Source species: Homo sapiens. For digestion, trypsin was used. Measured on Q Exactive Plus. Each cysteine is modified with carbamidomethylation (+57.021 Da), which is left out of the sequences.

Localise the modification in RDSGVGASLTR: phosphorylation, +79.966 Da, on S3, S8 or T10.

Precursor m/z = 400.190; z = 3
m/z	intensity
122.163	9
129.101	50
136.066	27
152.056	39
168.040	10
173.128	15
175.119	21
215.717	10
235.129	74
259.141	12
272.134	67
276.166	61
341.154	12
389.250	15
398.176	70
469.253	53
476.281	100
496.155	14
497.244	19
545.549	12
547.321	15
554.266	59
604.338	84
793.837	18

The evidence from y4 at 476.281, y5 at 547.321 and y6 at 604.338 fits S3 and not S8. S3 accounts for y2 at 276.166, y4 at 476.281 and y6 at 604.338, which T10 cannot do. The modification sits at S3, so the peptide is RDS[Phospho]GVGASLTR.

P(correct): 99%
Interpreted peaks:
ion	m/z
y1	175.12
y2-NH3	259.14
b2	272.13
y2	276.17
b3-H3PO4	341.15
y3	389.25
b4-H3PO4	398.18
y4	476.28
b4	496.16
b5-H3PO4	497.24
y5	547.32
b6-H3PO4	554.27
y6	604.34